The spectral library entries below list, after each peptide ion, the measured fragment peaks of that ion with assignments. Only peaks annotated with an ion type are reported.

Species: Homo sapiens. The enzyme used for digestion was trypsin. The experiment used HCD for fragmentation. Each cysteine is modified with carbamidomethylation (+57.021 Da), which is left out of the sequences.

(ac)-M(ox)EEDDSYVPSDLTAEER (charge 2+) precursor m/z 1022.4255
136.076(35) = imm Y; 175.119(62) = y1+; 190.053(98) = b1+
259.093(52) = internal EE; 304.162(35) = y2+; 319.096(40) = b2+
374.120(53) = internal EED; 448.141(124) = b3+; 489.146(122) = internal EEDD
678.192(52) = b5+; 718.369(64) = y6+; 747.219(60) = b6-H2O+
765.221(114) = b6+; 910.271(39) = b7-H2O+; 1017.484(999) = y9+
1116.554(195) = y10+
Confidence: confident